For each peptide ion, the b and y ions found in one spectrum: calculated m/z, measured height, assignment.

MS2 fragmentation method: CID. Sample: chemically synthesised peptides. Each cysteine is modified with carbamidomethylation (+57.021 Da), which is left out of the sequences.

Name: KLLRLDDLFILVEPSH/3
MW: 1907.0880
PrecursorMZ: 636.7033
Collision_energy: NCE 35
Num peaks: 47
235.106 1 y4 2+
242.186 2 b2
243.109 22 y2
256.189 2 b4 2+
284.640 5 y5 2+
312.731 1 b5 2+
340.162 223 y3
341.182 60 y6 2+
355.270 3 b3
370.245 24 b6 2+
397.724 36 y7 2+
427.758 47 b7 2+
469.204 128 y4
471.258 24 y8 2+
484.300 86 b8 2+
511.371 12 b4
527.800 8 y9 2+
557.835 328 b9 2+
568.273 600 y5
585.314 3 y10 2+
614.377 701 b10 2+
624.456 20 b5
642.827 1 y11 2+
670.919 999 b11 2+
681.357 567 y6
699.369 1 y12 2+
720.453 425 b12 2+
739.482 14 b6
777.420 9 y13 2+
784.974 255 b13 2+
794.441 213 y7
833.501 26 b14 2+
833.962 26 y14 2+
854.509 24 b7
877.017 45 b15 2+
890.504 120 y15 2+
941.509 33 y8
967.594 58 b8
1054.593 22 y9
1114.662 85 b9
1169.620 8 y10
1227.746 47 b10
1284.647 1 y11
1340.830 7 b11
1397.731 1 y12
1439.898 1 b12
1568.941 1 b13

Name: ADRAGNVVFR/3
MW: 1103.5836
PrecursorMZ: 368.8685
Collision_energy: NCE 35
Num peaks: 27
161.597 2 y2 2+
172.090 5 b3 2+
175.119 41 y1
187.071 27 b2
207.608 1 b4 2+
211.132 109 y3 2+
236.119 5 b5 2+
260.666 66 y4 2+
293.141 68 b6 2+
317.687 16 y5 2+
322.187 659 y2
342.675 380 b7 2+
343.172 380 b3
381.716 4 y7 2+
392.209 97 b8 2+
414.210 16 b4
421.256 999 y3
459.767 56 y8 2+
465.743 7 b9 2+
471.231 29 b5
517.281 24 y9 2+
520.324 67 y4
585.274 110 b6
634.367 2 y5
684.342 156 b7
691.389 2 y6
783.411 2 b8

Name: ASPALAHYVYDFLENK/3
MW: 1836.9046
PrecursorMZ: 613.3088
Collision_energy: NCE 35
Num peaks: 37
256.129 2 b3
261.156 24 y2
324.677 2 b7 2+
325.679 5 y5 2+
327.166 18 b4
383.193 9 y6 2+
390.198 34 y3
406.208 7 b8 2+
440.250 28 b5
455.743 103 b9 2+
464.724 82 y7 2+
503.282 46 y4
511.287 3 b6
514.258 3 y8 2+
537.274 72 b10 2+
594.788 85 b11 2+
595.790 44 y9 2+
648.346 6 b7
650.351 52 y5
664.320 18 y10 2+
668.322 73 b12 2+
699.838 92 y11 2+
724.864 74 b13 2+
756.380 71 y12 2+
765.378 76 y6
789.385 51 b14 2+
791.899 53 y13 2+
811.410 21 b8
840.425 999 y14 2+
883.941 4 y15 2+
910.478 57 b9
928.441 172 y7
1027.510 9 y8
1073.542 8 b10
1188.568 6 b11
1190.573 7 y9
1335.637 1 b12

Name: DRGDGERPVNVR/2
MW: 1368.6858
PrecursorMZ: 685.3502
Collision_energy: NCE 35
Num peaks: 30
272.135 34 b2
274.187 13 y2
315.628 1 b6 2+
329.157 50 b3
370.730 6 y6 2+
388.230 18 y3
435.251 5 y7 2+
442.204 6 b8 2+
444.184 473 b4
463.762 23 y8 2+
487.299 6 y4
491.739 1 b9 2+
501.205 9 b5
521.275 10 y9 2+
548.760 12 b10 2+
549.786 68 y10 2+
584.352 179 y5
598.294 678 b11 2+
627.837 999 y11 2+
630.248 151 b6
740.453 188 y6
786.349 45 b7
869.495 10 y7
883.402 8 b8
926.517 564 y8
982.470 22 b9
1041.544 8 y9
1096.513 13 b10
1098.565 25 y10
1195.581 57 b11